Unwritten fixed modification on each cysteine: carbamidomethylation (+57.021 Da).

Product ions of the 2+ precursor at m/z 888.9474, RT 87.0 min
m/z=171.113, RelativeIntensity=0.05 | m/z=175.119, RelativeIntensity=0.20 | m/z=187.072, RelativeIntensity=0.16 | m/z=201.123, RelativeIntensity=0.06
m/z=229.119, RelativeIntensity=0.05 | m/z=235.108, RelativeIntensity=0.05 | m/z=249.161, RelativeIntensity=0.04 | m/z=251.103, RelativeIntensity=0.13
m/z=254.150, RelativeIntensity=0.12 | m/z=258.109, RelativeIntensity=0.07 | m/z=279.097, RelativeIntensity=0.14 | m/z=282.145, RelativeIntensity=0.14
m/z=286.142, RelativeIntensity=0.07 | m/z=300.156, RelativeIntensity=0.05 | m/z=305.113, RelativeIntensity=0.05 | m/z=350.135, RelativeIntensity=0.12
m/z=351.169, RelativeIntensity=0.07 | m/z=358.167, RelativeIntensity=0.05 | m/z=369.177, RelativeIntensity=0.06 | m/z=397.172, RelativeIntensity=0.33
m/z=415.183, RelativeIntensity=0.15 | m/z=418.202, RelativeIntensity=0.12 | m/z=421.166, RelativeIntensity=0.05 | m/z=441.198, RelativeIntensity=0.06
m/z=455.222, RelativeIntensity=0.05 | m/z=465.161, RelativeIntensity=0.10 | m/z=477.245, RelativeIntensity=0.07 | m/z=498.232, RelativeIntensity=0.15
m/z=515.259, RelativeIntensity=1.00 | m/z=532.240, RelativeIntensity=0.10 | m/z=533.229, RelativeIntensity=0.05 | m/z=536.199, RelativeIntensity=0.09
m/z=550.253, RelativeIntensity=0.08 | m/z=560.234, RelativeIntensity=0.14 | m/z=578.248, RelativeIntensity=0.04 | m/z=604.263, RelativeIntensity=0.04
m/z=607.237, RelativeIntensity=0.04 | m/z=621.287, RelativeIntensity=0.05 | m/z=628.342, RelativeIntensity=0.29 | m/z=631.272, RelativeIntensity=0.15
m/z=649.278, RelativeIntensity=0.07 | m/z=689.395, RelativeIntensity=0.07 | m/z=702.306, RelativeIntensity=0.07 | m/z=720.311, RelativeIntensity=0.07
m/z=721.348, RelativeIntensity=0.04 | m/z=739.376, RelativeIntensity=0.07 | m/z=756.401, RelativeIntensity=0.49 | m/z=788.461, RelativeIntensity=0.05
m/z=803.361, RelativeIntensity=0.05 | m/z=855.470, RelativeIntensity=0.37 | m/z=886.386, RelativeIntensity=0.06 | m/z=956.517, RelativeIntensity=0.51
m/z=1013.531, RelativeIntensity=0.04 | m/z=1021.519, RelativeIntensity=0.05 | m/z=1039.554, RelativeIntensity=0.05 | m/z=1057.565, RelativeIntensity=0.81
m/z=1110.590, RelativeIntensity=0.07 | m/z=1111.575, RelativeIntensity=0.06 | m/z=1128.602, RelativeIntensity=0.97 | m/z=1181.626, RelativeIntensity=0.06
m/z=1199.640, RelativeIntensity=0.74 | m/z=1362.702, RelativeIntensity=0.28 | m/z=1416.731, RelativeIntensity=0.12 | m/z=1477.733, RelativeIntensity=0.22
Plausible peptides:
1. EGIDYAATTVQLPGGER | 0.50
2. EGLDYAATTVQLPGGER | 0.50
Neutral mass: 1775.880 Da
Matched peaks under the best match: y5 = 515.259, y11 = 1128.602, y10 = 1057.565, y12 = 1199.640, y9 = 956.517, y7 = 756.401, y8 = 855.470, b4-H2O = 397.172, y6 = 628.342, y13 = 1362.702, y14 = 1477.733, y1 = 175.119, b2 = 187.072, y5-NH3 = 498.232, b6-H2O = 631.272, b4 = 415.183, b3-H2O = 282.145, b5-H2O = 560.234, internal DY = 279.097, internal DY-CO = 251.103, internal DYA = 350.135, y4 = 418.202, a5 = 550.253, y11-H2O = 1110.590, b7-H2O = 702.306, b6 = 649.278, internal GID = 286.142, y12-H2O = 1181.626, y11-NH3 = 1111.575, internal TV = 201.123, internal YA = 235.108, internal GI = 171.113, b3 = 300.156, a6 = 621.287, y10-H2O = 1039.554, internal ID = 229.119, b8-H2O = 803.361, b5 = 578.248

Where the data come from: Peptides were produced with trypsin as the protease. Measurements were performed with Q Exactive as the instrument.